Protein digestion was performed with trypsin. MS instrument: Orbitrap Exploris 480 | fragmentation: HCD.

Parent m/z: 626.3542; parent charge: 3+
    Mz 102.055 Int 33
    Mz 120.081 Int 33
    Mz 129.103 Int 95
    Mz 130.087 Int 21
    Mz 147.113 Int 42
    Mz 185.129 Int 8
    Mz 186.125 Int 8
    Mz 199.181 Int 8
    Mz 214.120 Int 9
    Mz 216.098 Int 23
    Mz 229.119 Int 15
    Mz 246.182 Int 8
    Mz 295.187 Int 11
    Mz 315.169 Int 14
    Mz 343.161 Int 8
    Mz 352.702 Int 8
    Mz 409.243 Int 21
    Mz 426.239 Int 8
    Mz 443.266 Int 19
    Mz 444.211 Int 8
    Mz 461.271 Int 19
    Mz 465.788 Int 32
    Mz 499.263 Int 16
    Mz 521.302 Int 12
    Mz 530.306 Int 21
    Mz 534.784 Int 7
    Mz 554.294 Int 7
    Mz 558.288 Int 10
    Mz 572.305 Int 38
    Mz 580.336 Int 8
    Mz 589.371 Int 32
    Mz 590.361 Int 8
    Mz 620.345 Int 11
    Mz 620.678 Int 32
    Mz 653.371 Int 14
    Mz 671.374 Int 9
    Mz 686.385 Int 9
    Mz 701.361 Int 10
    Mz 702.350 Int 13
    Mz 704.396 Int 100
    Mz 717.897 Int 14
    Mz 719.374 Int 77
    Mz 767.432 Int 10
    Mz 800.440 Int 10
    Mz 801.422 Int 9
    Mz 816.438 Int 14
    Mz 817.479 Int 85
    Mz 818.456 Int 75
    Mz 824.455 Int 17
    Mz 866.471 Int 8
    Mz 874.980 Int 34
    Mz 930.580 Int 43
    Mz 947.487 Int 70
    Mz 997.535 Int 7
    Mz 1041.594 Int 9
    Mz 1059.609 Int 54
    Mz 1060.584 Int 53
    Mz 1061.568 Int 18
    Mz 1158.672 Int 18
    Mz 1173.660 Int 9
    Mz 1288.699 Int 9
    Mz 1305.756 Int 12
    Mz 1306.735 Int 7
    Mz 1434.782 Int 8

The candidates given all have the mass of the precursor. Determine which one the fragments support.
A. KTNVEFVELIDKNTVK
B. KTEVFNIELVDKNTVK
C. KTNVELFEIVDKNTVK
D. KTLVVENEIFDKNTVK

A, that is, KTNVEFVELIDKNTVK.

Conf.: firm
Peak labels: {"102.06": "imm E", "120.08": "imm F", "129.10": "y1-H2O", "130.09": "y1-NH3", "147.11": "y1", "186.13": "internal NV-CO", "214.12": "internal NV", "216.10": "internal TN", "229.12": "internal VE", "246.18": "y2", "295.19": "y5++", "315.17": "internal TNV", "343.16": "internal NVE", "352.70": "y6++", "409.24": "y7++", "426.24": "b4-NH3", "443.27": "b4", "444.21": "internal TNVE", "461.27": "y4", "465.79": "y8++", "521.30": "y9-H2O++", "530.31": "y9++", "554.29": "b5-H2O", "572.31": "b5", "589.37": "y5", "620.35": "prec-H2O+++", "620.68": "prec-NH3+++", "653.37": "y11++", "686.39": "y6-H2O", "701.36": "b6-H2O", "702.35": "b6-NH3", "704.40": "y6", "717.90": "y12++", "719.37": "b6", "767.43": "y13++", "800.44": "b7-H2O", "801.42": "b7-NH3", "816.44": "b14++", "817.48": "y7", "818.46": "b7", "824.46": "y14++", "866.47": "y15-NH3++", "874.98": "y15++", "930.58": "y8", "947.49": "b8", "1041.59": "y9-H2O", "1059.61": "y9", "1060.58": "b9", "1158.67": "y10", "1173.66": "b10", "1288.70": "b11", "1305.76": "y11", "1434.78": "y12"}